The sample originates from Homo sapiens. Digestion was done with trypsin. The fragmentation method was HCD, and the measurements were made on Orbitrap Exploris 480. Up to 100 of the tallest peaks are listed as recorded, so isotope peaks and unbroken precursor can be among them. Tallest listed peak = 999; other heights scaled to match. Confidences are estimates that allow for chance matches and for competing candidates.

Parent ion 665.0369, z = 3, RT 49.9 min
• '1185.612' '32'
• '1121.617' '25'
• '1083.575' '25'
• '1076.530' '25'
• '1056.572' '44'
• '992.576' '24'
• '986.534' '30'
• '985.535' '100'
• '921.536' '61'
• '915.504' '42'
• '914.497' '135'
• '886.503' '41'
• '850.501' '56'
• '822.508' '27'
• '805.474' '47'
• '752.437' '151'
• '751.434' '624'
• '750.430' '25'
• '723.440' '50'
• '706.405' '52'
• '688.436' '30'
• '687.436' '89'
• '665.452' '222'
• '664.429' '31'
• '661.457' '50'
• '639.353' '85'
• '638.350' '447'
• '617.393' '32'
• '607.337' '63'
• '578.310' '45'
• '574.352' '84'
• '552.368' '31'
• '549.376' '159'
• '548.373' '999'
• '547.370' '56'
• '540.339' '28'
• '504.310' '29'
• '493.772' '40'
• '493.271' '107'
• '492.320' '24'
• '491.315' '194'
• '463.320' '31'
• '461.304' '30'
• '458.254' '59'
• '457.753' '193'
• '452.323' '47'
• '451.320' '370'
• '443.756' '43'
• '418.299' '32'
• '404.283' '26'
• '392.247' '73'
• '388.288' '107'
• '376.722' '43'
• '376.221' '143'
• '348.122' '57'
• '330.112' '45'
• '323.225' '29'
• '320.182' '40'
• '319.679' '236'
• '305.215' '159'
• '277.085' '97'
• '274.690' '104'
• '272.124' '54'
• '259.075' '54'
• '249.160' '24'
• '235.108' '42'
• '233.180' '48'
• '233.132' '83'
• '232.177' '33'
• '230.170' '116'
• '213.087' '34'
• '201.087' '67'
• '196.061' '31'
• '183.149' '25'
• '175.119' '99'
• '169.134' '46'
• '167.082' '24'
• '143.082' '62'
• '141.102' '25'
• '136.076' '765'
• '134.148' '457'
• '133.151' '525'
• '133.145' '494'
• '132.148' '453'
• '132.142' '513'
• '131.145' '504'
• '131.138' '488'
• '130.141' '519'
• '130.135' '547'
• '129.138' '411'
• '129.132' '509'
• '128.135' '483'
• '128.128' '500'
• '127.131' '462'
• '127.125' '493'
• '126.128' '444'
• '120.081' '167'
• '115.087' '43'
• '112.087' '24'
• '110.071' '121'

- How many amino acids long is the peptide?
  The peptide is 12 residues long.

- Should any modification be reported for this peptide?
  Yes. To be listed: a TMTpro tag on the N-terminus, oxidation on M3, oxidation on M9 and a TMTpro tag on K12.

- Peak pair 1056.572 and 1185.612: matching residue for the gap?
  The two peaks differ by 129.040; this matches glutamate (E), residue mass 129.043.

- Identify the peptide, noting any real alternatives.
  [+304.2071]-SVM[+15.9949]LYAAEM[+15.9949]IPK[+304.2071] 0.99

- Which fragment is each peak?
  internal AA-CO at 115.087; reporter at 126.128; reporter at 127.125; reporter at 127.131; reporter at 128.128; reporter at 128.135; reporter at 129.132; reporter at 129.138; reporter at 130.135; reporter at 130.141; reporter at 131.138; reporter at 131.145; reporter at 132.142; reporter at 132.148; reporter at 133.145; reporter at 133.151; reporter at 134.148; imm(Y) at 136.076; internal AA at 143.082; internal AE at 201.087; internal YA at 235.108; internal EM[+15.9949]-H2O at 259.075; internal AAE at 272.124; y2(2+) at 274.690; internal EM[+15.9949] at 277.085; whole tag at 305.215; internal AEM[+15.9949]-H2O at 330.112; internal AEM[+15.9949] at 348.122; b1 at 392.247; y1 at 451.320; y1 iso1 at 452.323; a2 at 463.320; b2 at 491.315; b2 iso1 at 492.320; y2 at 548.373; y2 iso1 at 549.376; b3-CH4SO at 574.352; b3 at 638.350; b3 iso1 at 639.353; y3 at 661.457; b4-CH4SO at 687.436; b4-CH4SO iso1 at 688.436; a4 at 723.440; b4 at 751.434; b4 iso1 at 752.437; b5-CH4SO at 850.501; a5 at 886.503; b5 at 914.497; b5 iso1 at 915.504; b6-CH4SO at 921.536; b6 at 985.535; b6 iso1 at 986.534; b7-CH4SO at 992.576; b7 at 1056.572; b8-CH4SO at 1121.617; b8 at 1185.612